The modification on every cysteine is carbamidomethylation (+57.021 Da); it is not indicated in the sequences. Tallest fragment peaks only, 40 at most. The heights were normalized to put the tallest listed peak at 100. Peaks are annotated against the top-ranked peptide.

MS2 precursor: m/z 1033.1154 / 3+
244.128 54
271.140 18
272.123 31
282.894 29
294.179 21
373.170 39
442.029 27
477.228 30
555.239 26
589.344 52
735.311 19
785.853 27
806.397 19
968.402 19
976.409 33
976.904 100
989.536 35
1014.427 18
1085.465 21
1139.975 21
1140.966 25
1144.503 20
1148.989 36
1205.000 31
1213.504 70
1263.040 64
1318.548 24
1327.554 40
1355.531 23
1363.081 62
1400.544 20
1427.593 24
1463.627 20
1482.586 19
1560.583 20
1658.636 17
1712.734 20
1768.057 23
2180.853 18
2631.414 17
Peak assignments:
477.228 y5
735.311 y7
1482.586 y13
1148.989 y20^2
1213.504 y21^2
1263.040 y22^2
1327.554 y23^2
1363.081 y24^2
1427.593 y25^2
244.128 b3
373.170 b4
1139.975 y20-18^2
1205.000 y21-17^2
1318.548 y23-18^2
555.239 b6-18
272.123 internal-AAE
Assignment: TAAEAEVEQQEEATKQEETMEEEGSGEK (confidence 90%)
Modified residues: none
Formula: C123H197N33O58S
Monoisotopic mass: 3096.3201 Da
Precursor mass error: +1.4 ppm
Intensity explained: 48%
Bonds covered: 9 of 27
From protein: Trichohyalin-like (LOC115580185, A0A671TIU8)
Precursor neutral mass: 3096.324 Da

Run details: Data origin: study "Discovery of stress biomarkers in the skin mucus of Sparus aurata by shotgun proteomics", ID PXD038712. Sample: Sparus aurata. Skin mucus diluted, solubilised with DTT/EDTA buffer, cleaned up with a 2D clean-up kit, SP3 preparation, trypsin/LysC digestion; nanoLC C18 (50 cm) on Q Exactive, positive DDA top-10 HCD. Sample conditions: material: skin mucus; treatment: hypoxia. enzyme=trypsin. Instrument used: Q Exactive.